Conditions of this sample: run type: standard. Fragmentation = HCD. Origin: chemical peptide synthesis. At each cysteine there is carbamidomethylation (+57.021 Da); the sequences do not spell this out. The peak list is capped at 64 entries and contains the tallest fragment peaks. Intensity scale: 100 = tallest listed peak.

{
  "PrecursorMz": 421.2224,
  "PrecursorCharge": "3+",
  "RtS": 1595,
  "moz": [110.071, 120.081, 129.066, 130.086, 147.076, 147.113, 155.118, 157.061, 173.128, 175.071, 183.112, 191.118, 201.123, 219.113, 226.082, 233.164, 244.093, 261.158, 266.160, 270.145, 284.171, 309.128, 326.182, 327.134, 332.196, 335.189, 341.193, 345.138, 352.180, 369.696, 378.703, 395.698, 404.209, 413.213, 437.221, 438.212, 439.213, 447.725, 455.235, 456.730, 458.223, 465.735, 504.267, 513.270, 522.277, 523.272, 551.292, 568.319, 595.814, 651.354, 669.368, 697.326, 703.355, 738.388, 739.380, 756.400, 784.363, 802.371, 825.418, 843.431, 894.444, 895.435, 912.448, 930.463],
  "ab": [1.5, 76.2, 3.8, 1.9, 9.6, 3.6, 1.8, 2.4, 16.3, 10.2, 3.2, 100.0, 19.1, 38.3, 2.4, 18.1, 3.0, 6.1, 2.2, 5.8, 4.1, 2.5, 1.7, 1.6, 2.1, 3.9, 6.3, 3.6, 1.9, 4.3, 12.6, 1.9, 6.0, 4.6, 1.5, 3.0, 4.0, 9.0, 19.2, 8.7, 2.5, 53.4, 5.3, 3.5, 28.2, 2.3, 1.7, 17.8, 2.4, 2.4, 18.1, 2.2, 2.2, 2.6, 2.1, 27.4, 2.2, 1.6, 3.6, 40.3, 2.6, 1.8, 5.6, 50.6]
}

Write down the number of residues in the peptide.
12 residues in total.

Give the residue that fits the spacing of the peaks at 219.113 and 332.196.
Gap 113.083: leucine or isoleucine (L/I), residue mass 113.084.

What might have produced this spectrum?
* AFISSSTLNGHK [very strong, 99%]

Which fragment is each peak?
y1 at 147.113, y2 at 284.171, y3 at 341.193, y4 at 455.235, y5 at 568.319, y6 at 669.368, y6++ at 335.189, y7 at 756.400, y7++ at 378.703, y8 at 843.431, y9 at 930.463, y9++ at 465.735, y10++ at 522.277, y11++ at 595.814, b2 at 219.113, b3 at 332.196, y1-NH3 at 130.086, y2-H2O at 266.160, y4-NH3 at 438.212, y5-NH3 at 551.292, y6-H2O at 651.354, y6-H2O++ at 326.182, y7-H2O at 738.388, y7-NH3 at 739.380, y7-H2O++ at 369.696, y8-H2O at 825.418, y8-H2O++ at 413.213, y9-H2O at 912.448, y9-H2O++ at 456.730, y10-H2O++ at 513.270, a2 at 191.118, internal SS-CO at 147.076, internal SS-H2O at 157.061, internal IS-CO at 173.128, internal SS at 175.071, internal IS-H2O at 183.112, internal IS at 201.123, internal FI-CO at 233.164, internal FI at 261.158, internal NGH at 309.128, imm(H) at 110.071, imm(F) at 120.081

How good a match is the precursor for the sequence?
Theoretical m/z 421.2227; mass error -0.7 ppm.

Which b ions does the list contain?
b2 and b3.

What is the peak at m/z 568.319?
The peak at m/z 568.319 is assigned to y5, which represents the last 5 residues (LNGHK), charge 1+.